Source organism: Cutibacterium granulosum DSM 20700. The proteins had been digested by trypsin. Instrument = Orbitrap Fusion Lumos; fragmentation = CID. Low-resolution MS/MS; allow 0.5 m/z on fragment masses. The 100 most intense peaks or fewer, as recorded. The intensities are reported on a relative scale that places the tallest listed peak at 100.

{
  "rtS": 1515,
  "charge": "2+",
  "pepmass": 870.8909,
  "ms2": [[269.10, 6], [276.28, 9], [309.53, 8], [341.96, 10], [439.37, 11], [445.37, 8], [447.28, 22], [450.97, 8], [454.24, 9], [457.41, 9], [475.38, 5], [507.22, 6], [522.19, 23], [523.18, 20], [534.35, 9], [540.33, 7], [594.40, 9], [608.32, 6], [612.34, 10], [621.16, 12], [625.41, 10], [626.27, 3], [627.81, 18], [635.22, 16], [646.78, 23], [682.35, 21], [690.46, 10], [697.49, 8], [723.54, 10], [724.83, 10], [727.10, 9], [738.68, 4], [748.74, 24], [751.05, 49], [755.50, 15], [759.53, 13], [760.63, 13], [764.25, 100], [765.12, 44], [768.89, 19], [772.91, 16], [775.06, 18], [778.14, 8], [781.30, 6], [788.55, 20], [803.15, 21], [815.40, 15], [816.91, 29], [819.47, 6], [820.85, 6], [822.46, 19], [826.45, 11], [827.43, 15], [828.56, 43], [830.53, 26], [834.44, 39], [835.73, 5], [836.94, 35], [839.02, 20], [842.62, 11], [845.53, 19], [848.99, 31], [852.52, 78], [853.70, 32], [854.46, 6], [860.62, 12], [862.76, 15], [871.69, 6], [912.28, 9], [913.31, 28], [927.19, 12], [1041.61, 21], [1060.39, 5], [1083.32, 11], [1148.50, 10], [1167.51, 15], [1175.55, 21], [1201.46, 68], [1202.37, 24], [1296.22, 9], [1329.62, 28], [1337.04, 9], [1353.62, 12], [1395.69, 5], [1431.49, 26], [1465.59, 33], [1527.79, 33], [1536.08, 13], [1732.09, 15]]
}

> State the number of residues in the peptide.
15 amino acid residues.

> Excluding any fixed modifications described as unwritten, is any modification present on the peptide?
Yes, it carries carbamidomethylation on C6, oxidation on M9 and oxidation on M11.

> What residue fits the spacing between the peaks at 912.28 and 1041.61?
Gap of 129.33 observed, consistent with residue mass 129.04 for glutamate (E).

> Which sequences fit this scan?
{"VNPTQC[+57.0215]EAM[+15.9949]TM[+15.9949]VATR": "98%"}

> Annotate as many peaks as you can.
276.28 -> y2, 522.19 -> b5-H2O, 540.33 -> b5, 682.35 -> b6-H2O, 764.25 -> y13²⁺, 912.28 -> y8, 1041.61 -> y9, 1148.50 -> b10, 1201.46 -> y10, 1202.37 -> y10 M+1, 1329.62 -> y11, 1465.59 -> b13, 1527.79 -> y13

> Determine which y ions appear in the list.
y2, y8, y9, y10, y11 and y13.

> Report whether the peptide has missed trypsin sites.
None present.

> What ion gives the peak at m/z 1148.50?
Peak m/z 1148.50 -> b10: the first 10 residues (VNPTQCEAMT), charge 1+.